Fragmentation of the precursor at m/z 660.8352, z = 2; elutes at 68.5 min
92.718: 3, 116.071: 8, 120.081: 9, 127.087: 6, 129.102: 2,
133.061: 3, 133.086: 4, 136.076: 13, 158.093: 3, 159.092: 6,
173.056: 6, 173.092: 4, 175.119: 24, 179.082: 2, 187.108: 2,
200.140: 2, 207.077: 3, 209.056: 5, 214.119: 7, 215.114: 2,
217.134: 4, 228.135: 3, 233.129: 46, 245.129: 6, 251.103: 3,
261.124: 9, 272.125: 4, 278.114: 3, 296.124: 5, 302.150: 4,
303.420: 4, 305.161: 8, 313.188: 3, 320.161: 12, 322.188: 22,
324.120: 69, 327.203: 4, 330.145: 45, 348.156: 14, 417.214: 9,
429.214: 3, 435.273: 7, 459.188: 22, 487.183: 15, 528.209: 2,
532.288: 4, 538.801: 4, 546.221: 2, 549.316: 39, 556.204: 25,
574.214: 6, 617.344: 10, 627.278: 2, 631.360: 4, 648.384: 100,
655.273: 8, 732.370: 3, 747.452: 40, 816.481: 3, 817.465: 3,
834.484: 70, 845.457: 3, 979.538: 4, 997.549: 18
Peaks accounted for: 175.119 y1 +R, 322.188 y2 +F, 435.273 y3 +I, 549.316 y4 +N, 648.384 y5 +V, 747.452 y6 +V, 834.484 y7 +S, 997.549 y8 +Y, 324.120 b3 +[Gln->pyro-Glu]-QDP, 487.183 b4 +Y, 574.214 b5 +S, 158.093 y1-NH3, 305.161 y2-NH3, 532.288 y4-NH3, 631.360 y5-NH3, 816.481 y7-H2O, 817.465 y7-NH3, 979.538 y8-H2O, 538.801 y9-H2O^2+, 209.056 b2-H2O, 556.204 b5-H2O, 655.273 b6-H2O, 296.124 a3, 459.188 a4, 546.221 a5, 187.108 internal SV, 200.140 internal NI-CO, 214.119 internal VN, 228.135 internal NI, 233.129 internal PY-CO, 251.103 internal YS, 261.124 internal PY, 313.188 internal VVN, 327.203 internal VNI, 330.145 internal PYS-H2O, 348.156 internal PYS, 120.081 imm. F, 136.076 imm. Y
Proposed sequence: [Gln->pyro-Glu]-QDPYSVVNIFR, firm, 99%
Modifications: cyclisation to pyroglutamate on the N-terminus
Molecular formula: C61H89N15O18
Mass error: +3.7 ppm
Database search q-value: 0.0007
Organism: Candidatus Nitrospira
Observed mass: 1319.656 Da

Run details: Source organism: Candidatus Nitrospira inopinata. For digestion, trypsin was used. The peptide ions were fragmented by HCD; the mass spectrometer was Q Exactive HF.